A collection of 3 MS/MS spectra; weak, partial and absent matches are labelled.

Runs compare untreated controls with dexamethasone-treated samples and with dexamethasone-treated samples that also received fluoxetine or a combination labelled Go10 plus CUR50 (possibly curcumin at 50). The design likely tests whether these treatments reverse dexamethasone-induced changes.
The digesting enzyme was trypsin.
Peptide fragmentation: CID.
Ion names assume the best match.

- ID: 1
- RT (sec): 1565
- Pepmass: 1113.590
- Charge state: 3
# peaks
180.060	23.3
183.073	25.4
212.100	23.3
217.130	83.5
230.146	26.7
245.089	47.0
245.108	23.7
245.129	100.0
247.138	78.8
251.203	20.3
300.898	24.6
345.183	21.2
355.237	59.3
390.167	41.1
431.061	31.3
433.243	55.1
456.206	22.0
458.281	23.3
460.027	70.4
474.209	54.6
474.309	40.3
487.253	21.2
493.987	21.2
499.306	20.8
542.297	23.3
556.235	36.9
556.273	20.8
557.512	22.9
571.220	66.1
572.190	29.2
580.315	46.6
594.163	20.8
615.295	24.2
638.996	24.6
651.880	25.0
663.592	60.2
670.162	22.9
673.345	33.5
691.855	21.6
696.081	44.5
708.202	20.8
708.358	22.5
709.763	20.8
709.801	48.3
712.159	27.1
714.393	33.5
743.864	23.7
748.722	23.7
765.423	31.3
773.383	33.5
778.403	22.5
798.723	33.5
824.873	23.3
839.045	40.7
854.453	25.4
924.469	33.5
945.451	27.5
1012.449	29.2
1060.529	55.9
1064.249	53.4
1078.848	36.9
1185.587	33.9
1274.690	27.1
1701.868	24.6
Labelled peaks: 433.243 [y4]; 487.253 [b9^2]; 580.315 [y5]; 773.383 [b7]; 1060.529 [b10]
Leading candidate: LSREEGTSLSLENLSLNPYEGLLLQFPFVA with an M+2 precursor [low] or LSREEGTSLSLENLSLN(deam)PYEGLLLQFPFVA with an M+1 precursor [very low]

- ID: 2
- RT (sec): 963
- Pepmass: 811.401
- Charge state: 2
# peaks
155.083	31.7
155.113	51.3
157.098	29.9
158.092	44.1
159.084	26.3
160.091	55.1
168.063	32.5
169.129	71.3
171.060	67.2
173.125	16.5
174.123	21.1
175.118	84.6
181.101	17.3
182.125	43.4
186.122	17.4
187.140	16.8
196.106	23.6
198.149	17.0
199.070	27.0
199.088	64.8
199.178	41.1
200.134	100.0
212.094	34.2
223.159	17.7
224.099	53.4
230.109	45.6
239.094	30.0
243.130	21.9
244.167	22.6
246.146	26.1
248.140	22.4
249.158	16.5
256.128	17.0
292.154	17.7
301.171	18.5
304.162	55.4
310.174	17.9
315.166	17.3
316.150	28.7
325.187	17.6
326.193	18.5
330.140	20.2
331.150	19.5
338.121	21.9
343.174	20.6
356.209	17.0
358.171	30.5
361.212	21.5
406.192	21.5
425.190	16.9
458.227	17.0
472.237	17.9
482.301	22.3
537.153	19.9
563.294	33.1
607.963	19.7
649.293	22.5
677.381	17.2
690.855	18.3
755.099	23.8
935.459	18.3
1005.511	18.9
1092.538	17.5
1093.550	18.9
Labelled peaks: 158.092 [y1-17]; 175.118 [y1]; 230.109 [b3]; 325.187 [b4-18]; 458.227 [b5]; 563.294 [y4]; 1005.511 [y8]; 1092.538 [y9]; 1093.550 [y9 13C]
Leading candidate: AASLDASEEALWTTR with an M+1 precursor [moderate]

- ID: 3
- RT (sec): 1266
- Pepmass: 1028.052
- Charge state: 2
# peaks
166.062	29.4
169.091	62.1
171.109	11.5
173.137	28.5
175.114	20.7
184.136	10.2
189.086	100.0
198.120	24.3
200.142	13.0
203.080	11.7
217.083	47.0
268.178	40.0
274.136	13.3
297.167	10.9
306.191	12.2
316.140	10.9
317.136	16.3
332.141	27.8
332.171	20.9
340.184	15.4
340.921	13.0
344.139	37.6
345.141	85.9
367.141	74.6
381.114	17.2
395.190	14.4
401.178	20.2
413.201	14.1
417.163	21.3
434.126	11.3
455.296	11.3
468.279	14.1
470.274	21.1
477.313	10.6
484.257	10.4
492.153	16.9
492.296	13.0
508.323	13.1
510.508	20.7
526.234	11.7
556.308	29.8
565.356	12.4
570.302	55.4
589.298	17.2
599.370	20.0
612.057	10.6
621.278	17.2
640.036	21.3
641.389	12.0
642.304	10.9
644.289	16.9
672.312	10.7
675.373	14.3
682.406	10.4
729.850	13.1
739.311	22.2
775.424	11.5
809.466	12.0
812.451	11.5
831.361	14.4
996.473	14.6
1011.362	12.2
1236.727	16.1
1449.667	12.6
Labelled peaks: -
Leading candidate: no reliable match